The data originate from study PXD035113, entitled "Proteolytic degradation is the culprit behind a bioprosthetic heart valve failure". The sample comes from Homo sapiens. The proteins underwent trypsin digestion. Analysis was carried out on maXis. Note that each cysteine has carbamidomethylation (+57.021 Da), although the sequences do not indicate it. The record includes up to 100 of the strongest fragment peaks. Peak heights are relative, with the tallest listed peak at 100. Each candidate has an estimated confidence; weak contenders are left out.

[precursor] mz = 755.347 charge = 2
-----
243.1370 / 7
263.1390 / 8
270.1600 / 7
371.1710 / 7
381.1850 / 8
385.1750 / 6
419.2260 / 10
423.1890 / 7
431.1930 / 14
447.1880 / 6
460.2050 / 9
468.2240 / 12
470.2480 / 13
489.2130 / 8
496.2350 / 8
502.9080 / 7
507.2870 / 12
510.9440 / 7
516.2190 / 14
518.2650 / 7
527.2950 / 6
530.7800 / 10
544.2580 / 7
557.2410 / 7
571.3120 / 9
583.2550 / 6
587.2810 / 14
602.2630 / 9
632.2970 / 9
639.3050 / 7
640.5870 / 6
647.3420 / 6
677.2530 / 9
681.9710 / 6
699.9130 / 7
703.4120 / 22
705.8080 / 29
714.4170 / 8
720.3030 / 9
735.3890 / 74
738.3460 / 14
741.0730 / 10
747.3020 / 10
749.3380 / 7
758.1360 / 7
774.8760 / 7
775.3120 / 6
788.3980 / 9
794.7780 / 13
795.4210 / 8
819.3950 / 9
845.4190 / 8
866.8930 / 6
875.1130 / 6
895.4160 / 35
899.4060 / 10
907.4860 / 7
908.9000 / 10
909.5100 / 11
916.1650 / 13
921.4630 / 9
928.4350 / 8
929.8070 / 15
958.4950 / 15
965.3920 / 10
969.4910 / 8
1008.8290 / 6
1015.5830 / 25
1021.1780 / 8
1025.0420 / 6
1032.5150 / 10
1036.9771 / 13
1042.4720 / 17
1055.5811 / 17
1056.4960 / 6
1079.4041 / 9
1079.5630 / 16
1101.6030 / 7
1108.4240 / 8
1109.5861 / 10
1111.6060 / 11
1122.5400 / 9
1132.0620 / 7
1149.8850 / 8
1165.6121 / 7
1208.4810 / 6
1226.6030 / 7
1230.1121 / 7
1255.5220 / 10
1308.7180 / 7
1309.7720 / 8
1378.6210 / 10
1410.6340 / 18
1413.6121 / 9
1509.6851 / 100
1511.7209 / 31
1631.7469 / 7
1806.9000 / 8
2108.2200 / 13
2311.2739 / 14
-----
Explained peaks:
  507.2870 y5
  705.8080 y13++
  735.3890 y7
  775.3120 b7
  895.4160 y8
  1042.4720 y9
  1410.6340 y13
  1509.6851 precursor
Best candidate: VGVN(-nh3)DFCPMGFGVK, 0.35
Measured neutral mass: 1508.679 Da